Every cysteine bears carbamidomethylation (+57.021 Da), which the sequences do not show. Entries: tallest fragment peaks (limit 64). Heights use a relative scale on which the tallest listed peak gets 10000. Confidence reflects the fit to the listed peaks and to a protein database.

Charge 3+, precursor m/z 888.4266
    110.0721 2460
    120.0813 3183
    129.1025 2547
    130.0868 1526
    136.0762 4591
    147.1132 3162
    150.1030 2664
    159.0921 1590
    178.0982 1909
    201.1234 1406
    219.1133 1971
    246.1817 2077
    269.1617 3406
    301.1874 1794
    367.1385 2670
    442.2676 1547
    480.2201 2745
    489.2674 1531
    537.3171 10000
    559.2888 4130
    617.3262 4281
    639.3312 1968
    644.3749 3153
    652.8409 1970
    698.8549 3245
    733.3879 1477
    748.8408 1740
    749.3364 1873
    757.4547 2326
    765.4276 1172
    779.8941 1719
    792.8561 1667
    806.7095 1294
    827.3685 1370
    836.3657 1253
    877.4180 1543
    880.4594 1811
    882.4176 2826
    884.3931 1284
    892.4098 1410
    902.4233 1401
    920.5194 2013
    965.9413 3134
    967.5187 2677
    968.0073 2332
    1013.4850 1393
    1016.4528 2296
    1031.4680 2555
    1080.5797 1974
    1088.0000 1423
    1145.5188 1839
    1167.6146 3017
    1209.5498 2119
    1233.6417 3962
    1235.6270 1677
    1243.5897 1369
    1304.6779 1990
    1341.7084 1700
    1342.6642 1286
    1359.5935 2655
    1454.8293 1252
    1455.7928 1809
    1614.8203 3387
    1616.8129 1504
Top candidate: (+42.01)-HGIQYFNNNTQHSSLFMLNEVK
Probability correct: 99%
Close rivals: -
Modified residues: acetylation on the N-terminus
Molecular formula: C118H175N33O36S
Protein: Kininogen-1 (KNG1, P01042)
Position in protein: 162-183
Organism: Homo sapiens
Observed mass: 2662.258 Da
What each peak is: 110.0721 imm. H | 120.0813 imm. F | 129.1025 y1-H2O | 130.0868 y1-NH3 | 136.0762 imm. Y | 147.1132 y1 | 246.1817 y2 | 489.2674 y4 | 652.8409 y11++ | 733.3879 y6 | 748.8408 b12++ | 749.3364 b12++ M+1 | 827.3685 b14-NH3++ | 880.4594 y7 | 882.4176 p-H2O+++ | 884.3931 b7-H2O | 892.4098 b15++ | 902.4233 b7 | 965.9413 b16++ | 1016.4528 b8 | 1031.4680 b17++ | 1080.5797 y9 | 1088.0000 b18++ | 1167.6146 y10 | 1209.5498 b20++ | 1304.6779 y11 | 1359.5935 b11

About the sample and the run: The sample comes from Homo sapiens. Proteins were subjected to digestion with trypsin. Frag. method: HCD.